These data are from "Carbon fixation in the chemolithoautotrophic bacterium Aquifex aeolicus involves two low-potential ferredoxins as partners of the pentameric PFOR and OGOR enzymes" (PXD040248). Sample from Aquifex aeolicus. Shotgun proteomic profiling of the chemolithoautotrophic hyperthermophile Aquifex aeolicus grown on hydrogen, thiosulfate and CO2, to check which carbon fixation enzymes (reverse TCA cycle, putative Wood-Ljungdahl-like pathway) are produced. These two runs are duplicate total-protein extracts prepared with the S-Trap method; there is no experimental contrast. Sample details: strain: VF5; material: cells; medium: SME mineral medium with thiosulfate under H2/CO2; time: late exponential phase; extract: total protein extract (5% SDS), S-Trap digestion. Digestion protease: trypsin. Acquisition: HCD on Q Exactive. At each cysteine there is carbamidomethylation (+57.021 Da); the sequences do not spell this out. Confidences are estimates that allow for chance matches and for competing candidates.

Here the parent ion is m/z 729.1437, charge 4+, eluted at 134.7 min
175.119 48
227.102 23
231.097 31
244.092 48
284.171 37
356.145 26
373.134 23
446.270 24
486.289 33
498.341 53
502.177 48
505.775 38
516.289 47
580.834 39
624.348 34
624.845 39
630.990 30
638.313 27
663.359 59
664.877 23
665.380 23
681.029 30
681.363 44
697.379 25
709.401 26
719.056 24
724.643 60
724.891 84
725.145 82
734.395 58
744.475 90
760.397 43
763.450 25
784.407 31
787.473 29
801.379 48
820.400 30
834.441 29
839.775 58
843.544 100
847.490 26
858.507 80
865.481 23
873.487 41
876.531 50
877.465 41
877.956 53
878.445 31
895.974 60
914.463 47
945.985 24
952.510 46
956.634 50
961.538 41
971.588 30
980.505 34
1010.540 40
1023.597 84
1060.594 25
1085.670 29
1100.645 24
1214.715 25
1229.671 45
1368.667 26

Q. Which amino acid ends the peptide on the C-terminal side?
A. Lysine, i.e. K.

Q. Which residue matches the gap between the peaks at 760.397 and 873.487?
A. The spacing comes out at 113.090. That corresponds to leucine or isoleucine (L/I), residue mass 113.084.

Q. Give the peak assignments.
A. 284.171: y_2 +HK | 760.397: y_6 | 873.487: y_7 +L | 1010.540: y_8 +H | 505.775: y_8²⁺ | 784.407: y_14²⁺ | 877.465: y_16²⁺ +SV | 945.985: y_17²⁺ +H | 630.990: y_17³⁺ | 763.450: b_7 | 876.531: b_8 +L | 1023.597: b_9 +F | 580.834: b_10²⁺ +H | 624.348: b_11²⁺ +S | 709.401: b_13²⁺ +VA | 895.974: b_17²⁺ | 952.510: b_18²⁺ +I | 681.029: b_19³⁺ +H | 839.775: b_23³⁺ | 1229.671: b_11-H2O | 664.877: b_12-H2O²⁺ | 724.643: precursor-H2O⁴⁺ | 724.891: precursor-NH3⁴⁺ | 227.102: internal-PE | 624.845: b_11²⁺ M+1 | 665.380: b_12-H2O²⁺ M+1 | 681.363: b_19³⁺ M+1 | 725.145: precursor-NH3⁴⁺ M+1

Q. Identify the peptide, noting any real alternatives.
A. GIRPPELLFHSVAGCVGIHLYEALHK (99%)

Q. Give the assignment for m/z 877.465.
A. m/z 877.465 represents y_16²⁺, namely the last 16 residues (SVAGCVGIHLYEALHK), charge 2+.

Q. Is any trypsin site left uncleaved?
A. It has none.

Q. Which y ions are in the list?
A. y2, y6, y7, y8, y14, y16 and y17.

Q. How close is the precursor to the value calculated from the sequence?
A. Theoretical m/z = 729.1444, thus error = -0.9 ppm.